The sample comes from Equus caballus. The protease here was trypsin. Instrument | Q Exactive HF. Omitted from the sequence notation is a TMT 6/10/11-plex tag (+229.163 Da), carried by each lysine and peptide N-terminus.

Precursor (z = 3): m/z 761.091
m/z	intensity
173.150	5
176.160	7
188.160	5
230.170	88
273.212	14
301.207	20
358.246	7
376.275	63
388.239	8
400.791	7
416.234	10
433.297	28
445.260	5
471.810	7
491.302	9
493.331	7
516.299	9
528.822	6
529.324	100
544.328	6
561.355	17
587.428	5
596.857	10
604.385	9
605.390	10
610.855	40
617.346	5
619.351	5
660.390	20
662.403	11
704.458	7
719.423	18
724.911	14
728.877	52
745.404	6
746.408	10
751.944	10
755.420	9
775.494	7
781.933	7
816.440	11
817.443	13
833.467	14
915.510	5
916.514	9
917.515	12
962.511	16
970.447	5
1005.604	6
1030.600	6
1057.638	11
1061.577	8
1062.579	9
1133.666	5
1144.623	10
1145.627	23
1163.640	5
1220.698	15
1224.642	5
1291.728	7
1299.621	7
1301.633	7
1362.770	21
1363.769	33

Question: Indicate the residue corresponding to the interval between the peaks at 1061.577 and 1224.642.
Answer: The separation is 163.065, consistent with tyrosine (Y) at residue mass 163.063.

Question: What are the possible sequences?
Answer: KQINDYVENGTQGK
Certainty: secure, 99%

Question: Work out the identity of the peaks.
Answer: intact tag = 230.170; b2^2 = 358.246; y1 = 376.275; y2 = 433.297; b4^2 = 471.810; b5^2 = 529.324; y3-NH3 = 544.328; y3 = 561.355; b1 = 587.428; b6^2 = 610.855; b7^2 = 660.390; y4 = 662.403; y5 = 719.423; b8^2 = 724.911; parent-NH3^3 = 755.420; b9^2 = 781.933; y6-NH3 = 816.440; y6 = 833.467; y7 = 962.511; b5 = 1057.638; y8 = 1061.577; y8 13C = 1062.579; b6 = 1220.698; y9 = 1224.642

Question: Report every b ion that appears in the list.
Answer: b1, b2, b4, b5, b6, b7, b8 and b9.